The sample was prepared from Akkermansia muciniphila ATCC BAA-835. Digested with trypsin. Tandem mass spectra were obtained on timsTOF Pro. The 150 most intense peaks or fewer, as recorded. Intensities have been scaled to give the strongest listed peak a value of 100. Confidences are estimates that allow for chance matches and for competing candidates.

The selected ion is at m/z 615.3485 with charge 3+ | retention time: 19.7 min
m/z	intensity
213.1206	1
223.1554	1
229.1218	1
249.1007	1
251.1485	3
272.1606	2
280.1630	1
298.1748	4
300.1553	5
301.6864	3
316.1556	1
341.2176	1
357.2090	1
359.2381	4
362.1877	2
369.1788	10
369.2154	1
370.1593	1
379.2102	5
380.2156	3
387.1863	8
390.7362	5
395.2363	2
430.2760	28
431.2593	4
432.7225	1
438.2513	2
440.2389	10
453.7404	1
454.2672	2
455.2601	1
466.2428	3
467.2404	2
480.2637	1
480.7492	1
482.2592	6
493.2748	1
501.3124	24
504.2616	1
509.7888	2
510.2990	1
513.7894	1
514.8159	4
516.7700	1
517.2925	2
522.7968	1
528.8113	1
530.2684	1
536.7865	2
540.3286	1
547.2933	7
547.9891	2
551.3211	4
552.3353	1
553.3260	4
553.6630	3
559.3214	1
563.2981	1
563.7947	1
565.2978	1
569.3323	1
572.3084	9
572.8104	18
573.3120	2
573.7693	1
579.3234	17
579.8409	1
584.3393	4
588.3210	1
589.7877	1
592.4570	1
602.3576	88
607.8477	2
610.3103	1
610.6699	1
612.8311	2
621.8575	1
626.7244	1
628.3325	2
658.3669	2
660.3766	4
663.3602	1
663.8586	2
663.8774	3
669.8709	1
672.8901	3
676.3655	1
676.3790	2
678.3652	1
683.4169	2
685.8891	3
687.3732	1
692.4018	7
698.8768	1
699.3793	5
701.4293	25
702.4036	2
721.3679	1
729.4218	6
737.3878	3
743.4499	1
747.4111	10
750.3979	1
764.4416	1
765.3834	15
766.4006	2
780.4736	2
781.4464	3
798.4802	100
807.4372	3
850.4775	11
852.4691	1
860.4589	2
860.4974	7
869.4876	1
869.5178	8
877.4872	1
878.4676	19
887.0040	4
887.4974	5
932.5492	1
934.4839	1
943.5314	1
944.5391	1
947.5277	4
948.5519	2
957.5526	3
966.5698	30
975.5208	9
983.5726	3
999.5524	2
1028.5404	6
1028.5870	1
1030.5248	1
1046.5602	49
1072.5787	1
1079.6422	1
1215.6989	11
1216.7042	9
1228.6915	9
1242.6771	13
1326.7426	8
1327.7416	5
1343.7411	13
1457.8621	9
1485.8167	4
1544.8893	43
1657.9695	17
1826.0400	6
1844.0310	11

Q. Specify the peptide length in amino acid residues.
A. It has 18 residues.

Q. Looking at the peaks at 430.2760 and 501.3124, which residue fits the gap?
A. The two peaks differ by 71.0364; this matches alanine (A), residue mass 71.0371.

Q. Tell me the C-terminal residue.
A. R, that is, arginine.

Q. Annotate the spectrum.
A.
359.2381	y3 +IAR
430.2760	y4 +A
501.3124	y5 +A
602.3576	y6 +T
301.6864	y6²⁺
701.4293	y7 +V
798.4802	y8 +P
869.5178	y9 +A
966.5698	y10 +P
1079.6422	y11 +L
540.3286	y11²⁺
672.8901	y13²⁺ +QH
1457.8621	y14 +L
729.4218	y14²⁺
1544.8893	y15 +S
1657.9695	y16 +I
553.3260	y16³⁺
887.0040	y17²⁺ +D
300.1553	b3 +ADI
387.1863	b4 +S
628.3325	b6 +LQ
765.3834	b7 +H
878.4676	b8 +L
975.5208	b9 +P
1046.5602	b10 +A
572.3084	b11²⁺ +P
1242.6771	b12 +V
1343.7411	b13 +T
1485.8167	b15 +AA
584.3393	y6-H2O
683.4169	y7-H2O
780.4736	y8-H2O
781.4464	y8-NH3
390.7362	y8-H2O²⁺
948.5519	y10-H2O
1326.7426	y13-H2O
663.8774	y13-H2O²⁺
764.4416	y15-NH3²⁺
369.1788	b4-H2O
482.2592	b5-H2O
610.3103	b6-H2O
860.4589	b8-H2O
1028.5404	b10-H2O
563.2981	b11-H2O²⁺
563.7947	b11-NH3²⁺
612.8311	b12-H2O²⁺
663.3602	b13-H2O²⁺
663.8586	b13-NH3²⁺
698.8768	b14-H2O²⁺
699.3793	b14-NH3²⁺
272.1606	a3
737.3878	a7
850.4775	a8
947.5277	a9
1844.0310	precursor
223.1554	internal HL-CO
251.1485	internal HL
280.1630	internal PVT-H2O
298.1748	internal PVT
379.2102	internal LQH
466.2428	internal SLQH
553.6630	y16³⁺ isotope
1327.7416	y13-H2O isotope

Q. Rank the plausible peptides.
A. ADISLQHLPAPVTAAIAR
Certainty: 0.99